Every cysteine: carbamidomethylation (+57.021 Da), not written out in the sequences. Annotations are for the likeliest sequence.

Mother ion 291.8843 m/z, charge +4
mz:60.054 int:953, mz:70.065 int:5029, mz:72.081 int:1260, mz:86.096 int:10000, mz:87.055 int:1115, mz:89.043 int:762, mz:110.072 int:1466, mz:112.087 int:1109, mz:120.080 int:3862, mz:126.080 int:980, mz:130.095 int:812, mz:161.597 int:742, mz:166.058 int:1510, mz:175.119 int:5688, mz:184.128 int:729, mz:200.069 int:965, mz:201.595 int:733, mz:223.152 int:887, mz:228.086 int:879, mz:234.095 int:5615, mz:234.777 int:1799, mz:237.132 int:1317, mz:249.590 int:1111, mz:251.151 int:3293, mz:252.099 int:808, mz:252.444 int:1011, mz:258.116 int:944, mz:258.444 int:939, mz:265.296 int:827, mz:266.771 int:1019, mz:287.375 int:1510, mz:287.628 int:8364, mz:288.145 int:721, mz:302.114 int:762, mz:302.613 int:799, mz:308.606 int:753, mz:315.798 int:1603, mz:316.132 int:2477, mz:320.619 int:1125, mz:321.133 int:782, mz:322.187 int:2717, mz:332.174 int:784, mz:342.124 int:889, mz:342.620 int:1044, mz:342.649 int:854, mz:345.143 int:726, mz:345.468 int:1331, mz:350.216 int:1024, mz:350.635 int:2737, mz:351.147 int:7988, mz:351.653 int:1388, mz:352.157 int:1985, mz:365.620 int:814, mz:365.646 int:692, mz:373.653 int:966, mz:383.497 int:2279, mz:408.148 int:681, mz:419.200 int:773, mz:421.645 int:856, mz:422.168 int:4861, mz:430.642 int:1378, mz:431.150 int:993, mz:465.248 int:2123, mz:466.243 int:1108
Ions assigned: [(86.096, "immonium L/I"), (287.628, "precursor-NH3 4+"), (351.147, "y8 3+"), (175.119, "y1"), (70.065, "immonium P"), (422.168, "b7 2+"), (120.080, "immonium F"), (251.151, "b2"), (350.635, "y5 2+"), (322.187, "y2"), (465.248, "b4"), (110.072, "immonium H"), (237.132, "HV internal"), (72.081, "immonium V"), (87.055, "immonium N"), (112.087, "immonium R-NH3"), (350.216, "b3"), (126.080, "b2 2+"), (342.124, "y5-NH3 2+"), (223.152, "a2"), (419.200, "y3-NH3"), (302.114, "y4 2+"), (161.597, "y2 2+"), (408.148, "y6 2+")]
Match: LHVDPENFR with a calcium ion in place of two protons (+37.947 Da) (unlocalised)
Estimated confidence: very likely, 90%
Not ruled out: none
Observed mass: 1163.508 Da

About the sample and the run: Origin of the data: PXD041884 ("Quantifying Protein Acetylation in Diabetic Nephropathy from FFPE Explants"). The origin of the sample is Homo sapiens. Sample details: material: kidney explant tissue (formalin-fixed paraffin-embedded); clinical group: non-diabetic control. enzyme=trypsin. How were the spectra acquired? On 6550 iFunnel Q-TOF LC/MS, using CID.